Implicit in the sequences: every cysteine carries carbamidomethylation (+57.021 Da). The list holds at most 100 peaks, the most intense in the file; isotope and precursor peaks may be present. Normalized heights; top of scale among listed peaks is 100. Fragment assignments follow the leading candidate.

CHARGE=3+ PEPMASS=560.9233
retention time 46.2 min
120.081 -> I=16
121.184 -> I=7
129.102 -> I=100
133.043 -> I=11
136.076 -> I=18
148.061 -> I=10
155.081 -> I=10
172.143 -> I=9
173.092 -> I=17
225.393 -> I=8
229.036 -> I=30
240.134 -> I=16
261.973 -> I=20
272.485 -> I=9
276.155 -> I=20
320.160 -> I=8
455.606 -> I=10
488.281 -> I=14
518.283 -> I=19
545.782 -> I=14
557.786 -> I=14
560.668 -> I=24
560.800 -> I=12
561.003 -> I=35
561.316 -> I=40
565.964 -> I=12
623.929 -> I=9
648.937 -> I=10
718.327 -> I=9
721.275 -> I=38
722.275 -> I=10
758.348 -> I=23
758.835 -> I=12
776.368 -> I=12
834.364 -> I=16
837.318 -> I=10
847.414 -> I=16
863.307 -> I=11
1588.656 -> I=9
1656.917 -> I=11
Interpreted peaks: 148.06 = y1, 276.16 = y2, 518.28 = y4, 776.37 = y6, 847.41 = y7, 721.28 = b6, 834.36 = b7, 758.84 = b13-NH3++, 133.04 = Imm-C(cam), 722.28 = b6 iso1
Possible peptides:
  KNCTCGLAEELEKE 0.90
Chemical formula: C67H113N19O27S2; Calculated monoisotopic mass: 1679.7495 Da; Intensity explained: 24%; Backbone bonds with an ion: 6 of 13; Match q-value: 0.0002; Organism: Homo sapiens

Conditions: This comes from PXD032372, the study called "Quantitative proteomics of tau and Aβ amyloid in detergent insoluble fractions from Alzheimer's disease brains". In terms of species, the sample is from Homo sapiens. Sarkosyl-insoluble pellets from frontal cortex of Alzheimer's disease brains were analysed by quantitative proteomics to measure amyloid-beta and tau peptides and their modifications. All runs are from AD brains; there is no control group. The sample: material: frontal cortex; clinical group: Alzheimer's disease. Proteins were cut into peptides with Lys-N. Mass spectrometer: Orbitrap Eclipse. Fragmentation method: HCD.